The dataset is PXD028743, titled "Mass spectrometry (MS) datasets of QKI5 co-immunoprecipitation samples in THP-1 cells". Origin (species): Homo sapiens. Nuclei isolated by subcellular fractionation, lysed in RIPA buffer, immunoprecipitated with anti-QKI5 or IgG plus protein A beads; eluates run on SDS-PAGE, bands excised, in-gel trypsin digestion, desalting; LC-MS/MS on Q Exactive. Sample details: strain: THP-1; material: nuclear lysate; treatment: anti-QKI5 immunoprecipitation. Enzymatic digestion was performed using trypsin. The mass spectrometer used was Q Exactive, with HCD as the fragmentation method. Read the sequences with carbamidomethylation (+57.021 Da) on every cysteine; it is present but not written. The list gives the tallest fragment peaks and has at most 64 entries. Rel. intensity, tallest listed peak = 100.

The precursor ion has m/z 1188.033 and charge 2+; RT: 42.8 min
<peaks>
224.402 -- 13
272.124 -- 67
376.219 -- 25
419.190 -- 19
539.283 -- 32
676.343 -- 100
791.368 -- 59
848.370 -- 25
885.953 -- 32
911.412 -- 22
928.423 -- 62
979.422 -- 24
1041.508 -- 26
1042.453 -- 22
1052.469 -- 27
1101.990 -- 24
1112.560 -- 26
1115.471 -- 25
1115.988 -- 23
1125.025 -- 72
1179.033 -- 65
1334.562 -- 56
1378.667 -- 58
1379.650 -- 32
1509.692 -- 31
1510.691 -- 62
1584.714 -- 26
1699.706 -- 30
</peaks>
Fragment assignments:
272.124  b3
376.219  y3
419.190  b4
539.283  y4
676.343  y5
791.368  y6
848.370  b8-H2O
911.412  y7-NH3
928.423  y7
1041.508  y8
1042.453  b18-NH3++
1052.469  y17++
1101.990  y18++
1112.560  y9
1179.033  precursor-H2O++
1334.562  b12
1378.667  y11
1509.692  y12
1584.714  b14
1699.706  b15
Proposed peptide: GDVFTCSVMHEALHN[Deamidated]HYTQK
How sure: 0.99
Could also be: none close
Chemical formula: C102H151N29O33S2; Intensity explained: 74%; Cleavages seen: 12 of 19; Measured neutral mass: 2374.051 Da; Order not shown by the fragments: G1-D2, T5-V8, H10-E11, T18-K20